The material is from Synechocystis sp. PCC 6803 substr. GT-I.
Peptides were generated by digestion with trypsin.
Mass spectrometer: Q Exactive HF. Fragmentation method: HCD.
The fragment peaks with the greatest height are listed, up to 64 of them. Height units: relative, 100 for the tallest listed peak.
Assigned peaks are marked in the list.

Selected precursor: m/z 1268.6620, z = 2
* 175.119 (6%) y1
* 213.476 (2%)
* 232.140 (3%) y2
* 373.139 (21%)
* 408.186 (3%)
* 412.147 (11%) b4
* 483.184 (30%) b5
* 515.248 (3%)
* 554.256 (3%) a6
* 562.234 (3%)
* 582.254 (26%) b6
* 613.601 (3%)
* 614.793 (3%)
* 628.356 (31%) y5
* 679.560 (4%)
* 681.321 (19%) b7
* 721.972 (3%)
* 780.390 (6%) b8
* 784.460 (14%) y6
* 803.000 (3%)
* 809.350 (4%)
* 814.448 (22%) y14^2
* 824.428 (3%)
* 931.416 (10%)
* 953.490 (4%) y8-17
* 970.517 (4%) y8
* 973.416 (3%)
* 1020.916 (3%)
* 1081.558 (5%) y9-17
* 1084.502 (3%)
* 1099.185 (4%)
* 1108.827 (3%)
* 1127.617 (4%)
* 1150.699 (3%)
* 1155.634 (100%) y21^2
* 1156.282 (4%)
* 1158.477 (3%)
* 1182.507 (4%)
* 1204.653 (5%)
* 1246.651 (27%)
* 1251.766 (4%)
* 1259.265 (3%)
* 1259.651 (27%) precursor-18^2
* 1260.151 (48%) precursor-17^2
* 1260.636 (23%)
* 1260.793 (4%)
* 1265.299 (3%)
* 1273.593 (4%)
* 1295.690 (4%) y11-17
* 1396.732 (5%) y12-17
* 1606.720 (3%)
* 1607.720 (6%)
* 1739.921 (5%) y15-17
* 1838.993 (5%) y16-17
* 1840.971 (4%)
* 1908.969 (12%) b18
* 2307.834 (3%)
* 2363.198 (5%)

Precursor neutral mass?
The expression (m/z − 1.00728) × 2 evaluates to 2535.309 Da.

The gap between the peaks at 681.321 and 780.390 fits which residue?
The gap is 99.069, which matches valine (V), residue mass 99.068.

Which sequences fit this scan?
(-17.03)-QDGQAVVVETLTTIQGERPWLGR
ID confidence: very high